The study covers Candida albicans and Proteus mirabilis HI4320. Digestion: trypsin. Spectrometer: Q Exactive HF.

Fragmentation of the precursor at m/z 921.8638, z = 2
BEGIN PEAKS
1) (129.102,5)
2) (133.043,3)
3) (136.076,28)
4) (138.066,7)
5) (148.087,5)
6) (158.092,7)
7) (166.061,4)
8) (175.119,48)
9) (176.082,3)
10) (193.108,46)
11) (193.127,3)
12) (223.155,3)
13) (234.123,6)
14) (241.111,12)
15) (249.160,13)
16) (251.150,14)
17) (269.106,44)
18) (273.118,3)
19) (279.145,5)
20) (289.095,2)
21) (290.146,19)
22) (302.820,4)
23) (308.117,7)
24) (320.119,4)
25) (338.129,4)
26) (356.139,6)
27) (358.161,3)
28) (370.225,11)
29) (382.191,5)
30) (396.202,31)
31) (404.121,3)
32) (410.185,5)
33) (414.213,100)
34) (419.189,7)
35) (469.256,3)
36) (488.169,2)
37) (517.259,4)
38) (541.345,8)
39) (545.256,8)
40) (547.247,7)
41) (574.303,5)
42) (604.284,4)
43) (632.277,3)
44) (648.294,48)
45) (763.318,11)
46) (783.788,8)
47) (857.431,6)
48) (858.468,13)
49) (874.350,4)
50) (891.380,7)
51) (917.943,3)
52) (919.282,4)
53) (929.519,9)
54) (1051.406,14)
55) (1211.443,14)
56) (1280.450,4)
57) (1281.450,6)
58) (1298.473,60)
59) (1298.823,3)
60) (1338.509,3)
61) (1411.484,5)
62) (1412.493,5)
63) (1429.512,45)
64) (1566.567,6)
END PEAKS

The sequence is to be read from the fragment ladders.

Precursor: m/z 921.8638; charge: 2+; neutral mass: 1841.713 Da.

From the C-terminus, the y series, with water plus one proton (19.018) as its origin:
y1 175.119: +156.101 = R
y2 290.146: +115.027 = D
y3 419.189: +129.043 = E
y4 547.247: +128.058 = Q
y5 648.294: +101.047 = T
y6 763.318: +115.024 = D
y7 891.380: +128.062 = Q
y8 1051.406: +160.026 = C(+57.02)
y9 1211.443: +160.037 = C(+57.02)
y10 1298.473: +87.030 = S
y11 1429.512: +131.039 = M
y12 1566.567: +137.055 = H
Subtracting the last y ion from MH+: 276.15 = perhaps L/I + Y (order unknown)

b series (read from the N-terminus; start 1.007, a proton):
b? 414.213: +413.206 = an open gap
b? 545.256: +131.043 = M

From these steps alone: {276.15}HMSC(cam)C(cam)QDTQEDR.

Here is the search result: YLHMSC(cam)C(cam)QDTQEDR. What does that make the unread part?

Gap 276.15 -> YL (276.147)
Its calculated mass is 1841.713 Da, and the precursor gives 1841.713.

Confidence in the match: high, 99%
Marked peaks: y1 = 175.12 | y2 = 290.15 | y3 = 419.19 | y4 = 547.25 | y5 = 648.29 | y6 = 763.32 | y7 = 891.38 | y8 = 1051.41 | y9 = 1211.44 | y10 = 1298.47 | y11 = 1429.51 | y12 = 1566.57 | y12^2+ = 783.79 | b3 = 414.21 | b4 = 545.26 | y1-17 = 158.09 | y2-17 = 273.12 | y7-17 = 874.35 | y10-18 = 1280.45 | y10-17 = 1281.45 | y11-17 = 1412.49 | b3-18 = 396.20 | a2 = 249.16 | a4 = 517.26 | internal-LH-28 = 223.16 | internal-HM-28 = 241.11 | internal-LH = 251.15 | internal-HM = 269.11 | internal-C(cam)Q = 289.10 | internal-HMS-18 = 338.13 | internal-HMS = 356.14 | internal-LHM = 382.19 | internal-C(cam)QD = 404.12 | C(cam) immonium = 133.04 | Y immonium = 136.08